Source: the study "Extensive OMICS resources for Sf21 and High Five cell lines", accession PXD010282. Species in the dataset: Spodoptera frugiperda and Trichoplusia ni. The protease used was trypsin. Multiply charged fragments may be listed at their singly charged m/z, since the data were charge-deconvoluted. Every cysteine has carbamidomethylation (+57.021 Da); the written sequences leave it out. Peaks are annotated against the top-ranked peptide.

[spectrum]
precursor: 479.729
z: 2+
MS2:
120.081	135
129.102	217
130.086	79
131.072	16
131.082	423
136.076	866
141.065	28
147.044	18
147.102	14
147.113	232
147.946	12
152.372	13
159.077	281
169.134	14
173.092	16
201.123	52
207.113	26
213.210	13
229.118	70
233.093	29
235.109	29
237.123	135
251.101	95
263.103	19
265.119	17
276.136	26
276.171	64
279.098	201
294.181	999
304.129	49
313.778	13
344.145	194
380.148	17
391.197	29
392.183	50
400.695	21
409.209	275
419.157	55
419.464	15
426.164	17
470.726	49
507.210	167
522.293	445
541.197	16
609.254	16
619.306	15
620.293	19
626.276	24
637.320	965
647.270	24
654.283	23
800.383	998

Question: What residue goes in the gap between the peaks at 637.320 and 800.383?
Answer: The separation is 163.063, consistent with tyrosine (Y) at residue mass 163.063.

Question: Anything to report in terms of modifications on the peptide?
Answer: None to report.

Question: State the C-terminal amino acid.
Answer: K = lysine.

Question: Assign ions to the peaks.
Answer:
ion	m/z
y1	147.113
y2	294.181
y3	409.209
y4	522.293
y5	637.320
y6	800.383
y6++	400.695
b2	159.077
y1-H2O	129.102
y1-NH3	130.086
y2-H2O	276.171
y3-H2O	391.197
y3-NH3	392.183
y5-H2O	619.306
y5-NH3	620.293
b2-H2O	141.065
b3-H2O	304.129
b4-H2O	419.157
b6-H2O	647.270
a2	131.082
precursor-H2O++	470.726
int. DL-CO	201.123
int. DL	229.118
int. DF-CO	235.109
int. TY-CO	237.123
int. YD-CO	251.101
int. DF	263.103
int. TY	265.119
int. YD	279.098
int. DLD	344.145
int. TYD	380.148
int. YDLD	507.210
imm F	120.081
imm Y	136.076

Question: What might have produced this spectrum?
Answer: GTYDLDFK
Match probability: 0.99

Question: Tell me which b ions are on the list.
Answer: b2.